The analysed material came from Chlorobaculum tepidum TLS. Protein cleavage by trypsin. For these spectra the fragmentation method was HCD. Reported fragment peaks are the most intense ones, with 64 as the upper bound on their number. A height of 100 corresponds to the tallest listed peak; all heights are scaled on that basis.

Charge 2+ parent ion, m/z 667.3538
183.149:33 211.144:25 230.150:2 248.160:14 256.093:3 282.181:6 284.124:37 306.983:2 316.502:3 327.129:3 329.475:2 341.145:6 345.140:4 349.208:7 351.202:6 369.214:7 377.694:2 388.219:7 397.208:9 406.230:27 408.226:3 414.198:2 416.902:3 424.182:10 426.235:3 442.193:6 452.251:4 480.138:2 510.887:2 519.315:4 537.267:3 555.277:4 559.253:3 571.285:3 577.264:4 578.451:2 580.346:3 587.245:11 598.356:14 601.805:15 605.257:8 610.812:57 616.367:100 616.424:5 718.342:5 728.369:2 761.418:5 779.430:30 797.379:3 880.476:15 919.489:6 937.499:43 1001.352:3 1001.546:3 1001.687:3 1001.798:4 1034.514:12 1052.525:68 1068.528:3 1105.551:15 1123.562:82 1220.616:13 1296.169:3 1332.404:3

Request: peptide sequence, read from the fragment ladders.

Precursor neutral mass is 1332.693 Da (m/z 667.3538, charge state 2+).

y fragments, read from the C-terminus, starting with one water and one proton (19.018):
y2 248.160: +229.142 = a gap that could be K + T
y3 349.208: +101.048 = T
y4 406.230: +57.022 = G
y5 519.315: +113.085 = L/I
y6 616.367: +97.052 = P
y7 779.430: +163.063 = Y
y8 880.476: +101.046 = T
y9 937.499: +57.023 = G
y10 1052.525: +115.026 = D
y11 1123.562: +71.037 = A
y12 1220.616: +97.054 = P
What remains between the final y ion and the whole peptide (MH+)? 113.08 = L/I

b series, N-terminal end first, starting from the mass of a proton (1.007):
b2 211.144: +210.137 = a gap that could be L/I + P
b3 282.181: +71.037 = A
b4 397.208: +115.027 = D
b6 555.277: +158.069 = a gap that could be A + S, or G + T
b7 718.342: +163.065 = Y

Sequence with mass gaps: LPADGTYPLGT<gap 229.142>. L = Leu or Ile.

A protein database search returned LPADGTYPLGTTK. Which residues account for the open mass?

229.142: TK, 229.143 by calculation
Calculated mass 1332.693 Da; observed 1332.693 Da.

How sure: 0.99
Interpreted peaks: 616.37 is y6 | 1123.56 is y11 | 1052.53 is y10 | 610.81 is y12^2 | 937.50 is y9 | 284.12 is internal-PAD | 183.15 is a2 | 779.43 is y7 | 406.23 is y4 | 211.14 is b2 | 601.81 is y12-H2O^2 | 1105.55 is y11-H2O | 880.48 is y8 | 598.36 is y6-H2O | 248.16 is y2 | 1220.62 is y12 | 1034.51 is y10-H2O | 397.21 is b4 | 605.26 is internal-PADGTY | 369.21 is a4 | 388.22 is y4-H2O | 349.21 is y3 | 282.18 is b3 | 341.15 is internal-PADG | 919.49 is y9-H2O | 442.19 is internal-PADGT | 718.34 is b7 | 761.42 is y7-H2O | 519.32 is y5 | 345.14 is internal-ADGT | 555.28 is b6 | 797.38 is b8-H2O | 1068.53 is b11-H2O | 537.27 is b6-H2O | 230.15 is y2-H2O